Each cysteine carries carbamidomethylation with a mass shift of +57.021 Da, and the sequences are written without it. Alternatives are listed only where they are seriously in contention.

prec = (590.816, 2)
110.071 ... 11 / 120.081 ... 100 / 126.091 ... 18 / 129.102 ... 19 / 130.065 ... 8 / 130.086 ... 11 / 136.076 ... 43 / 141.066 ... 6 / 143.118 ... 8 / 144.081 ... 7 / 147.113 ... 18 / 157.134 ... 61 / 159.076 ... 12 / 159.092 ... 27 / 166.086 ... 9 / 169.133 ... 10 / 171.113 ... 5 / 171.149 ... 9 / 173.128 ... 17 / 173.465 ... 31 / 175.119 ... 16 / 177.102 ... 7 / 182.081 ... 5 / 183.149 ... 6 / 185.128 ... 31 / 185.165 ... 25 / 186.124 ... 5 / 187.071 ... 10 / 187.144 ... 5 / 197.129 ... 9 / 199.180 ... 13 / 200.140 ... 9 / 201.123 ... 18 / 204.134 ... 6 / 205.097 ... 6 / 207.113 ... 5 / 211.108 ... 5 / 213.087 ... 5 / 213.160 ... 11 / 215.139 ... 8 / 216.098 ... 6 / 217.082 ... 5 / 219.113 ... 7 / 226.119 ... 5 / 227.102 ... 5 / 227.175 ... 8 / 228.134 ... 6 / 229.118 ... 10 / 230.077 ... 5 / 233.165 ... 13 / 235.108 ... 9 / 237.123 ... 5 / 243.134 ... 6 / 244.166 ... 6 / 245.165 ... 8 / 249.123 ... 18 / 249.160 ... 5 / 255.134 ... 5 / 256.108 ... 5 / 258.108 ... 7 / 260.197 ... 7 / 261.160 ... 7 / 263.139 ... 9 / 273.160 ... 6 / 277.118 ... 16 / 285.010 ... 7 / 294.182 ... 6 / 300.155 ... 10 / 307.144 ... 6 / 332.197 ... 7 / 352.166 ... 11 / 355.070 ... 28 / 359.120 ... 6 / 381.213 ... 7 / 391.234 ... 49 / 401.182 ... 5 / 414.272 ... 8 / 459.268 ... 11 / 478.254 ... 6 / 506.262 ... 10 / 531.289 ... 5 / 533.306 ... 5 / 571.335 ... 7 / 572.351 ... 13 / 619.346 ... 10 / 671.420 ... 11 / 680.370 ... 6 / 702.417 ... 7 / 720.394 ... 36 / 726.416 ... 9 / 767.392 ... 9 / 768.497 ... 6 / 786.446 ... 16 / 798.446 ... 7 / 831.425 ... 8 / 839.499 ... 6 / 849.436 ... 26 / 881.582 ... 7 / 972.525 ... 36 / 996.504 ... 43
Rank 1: ALFETLDPFK (prob. 0.99)
Chemical formula: C57H85N11O16 | Calculated mass: 1179.6176 Da | Intensity explained: 34% | Bond coverage: 8 of 9 | Precursor neutral mass: 1179.617 Da | Residues the ladder does not order: A1-L2
Fragment annotation:
  120.081 immonium F
  157.134 a2
  391.234 y3
  996.504 y8
  720.394 y6
  185.128 b2
  849.436 y7
  129.102 y1-18
  147.113 y1
  130.086 y1-17
  619.346 y5
  506.262 y4
  831.425 y7-18
  332.197 b3
  294.182 y2

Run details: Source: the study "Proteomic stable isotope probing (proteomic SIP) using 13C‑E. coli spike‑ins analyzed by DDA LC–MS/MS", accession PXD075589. enzyme=trypsin. MS/MS on Orbitrap Fusion, fragmentation by HCD.